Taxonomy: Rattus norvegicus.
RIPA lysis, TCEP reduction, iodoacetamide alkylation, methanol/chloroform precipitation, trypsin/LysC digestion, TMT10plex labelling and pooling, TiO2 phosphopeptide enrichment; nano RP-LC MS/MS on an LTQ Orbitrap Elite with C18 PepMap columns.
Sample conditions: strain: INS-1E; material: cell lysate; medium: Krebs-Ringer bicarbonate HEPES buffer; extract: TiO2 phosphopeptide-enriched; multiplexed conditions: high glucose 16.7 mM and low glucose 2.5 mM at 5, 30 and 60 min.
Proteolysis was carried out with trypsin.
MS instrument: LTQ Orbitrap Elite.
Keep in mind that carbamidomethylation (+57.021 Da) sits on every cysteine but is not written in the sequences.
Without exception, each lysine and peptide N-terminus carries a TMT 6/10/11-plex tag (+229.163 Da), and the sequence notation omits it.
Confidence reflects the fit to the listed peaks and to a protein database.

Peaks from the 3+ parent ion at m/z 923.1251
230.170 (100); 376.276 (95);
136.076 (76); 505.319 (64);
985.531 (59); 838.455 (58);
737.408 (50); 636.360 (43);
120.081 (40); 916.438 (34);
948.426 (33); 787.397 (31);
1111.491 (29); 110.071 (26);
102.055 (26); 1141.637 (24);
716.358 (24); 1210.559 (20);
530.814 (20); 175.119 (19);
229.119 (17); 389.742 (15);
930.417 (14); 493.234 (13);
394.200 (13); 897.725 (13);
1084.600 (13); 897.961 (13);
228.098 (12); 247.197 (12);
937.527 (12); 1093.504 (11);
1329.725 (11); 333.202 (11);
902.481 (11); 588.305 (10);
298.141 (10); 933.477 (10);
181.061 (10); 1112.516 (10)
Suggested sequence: WGDAGAEYVMESTGVFTTMEK
Probability: 90%
Theoretical neutral mass: 2766.3286 Da
Share of listed intensity explained: 65%
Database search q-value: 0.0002
Source protein: Glyceraldehyde-3-phosphate dehydrogenase (Gapdh, E9PTV9)
Position in protein: 61-81
Species: Rattus norvegicus
Peak annotations: imm E at 102.055, imm F at 120.081, imm Y at 136.076, intact tag at 230.170, y(1) at 376.276, y(2) at 505.319, b(3) at 588.305, y(3) at 636.360, b(5) at 716.358, y(4) at 737.408, b(6) at 787.397, y(5) at 838.455, b(7) at 916.438, y(6) at 985.531, y(7) at 1084.600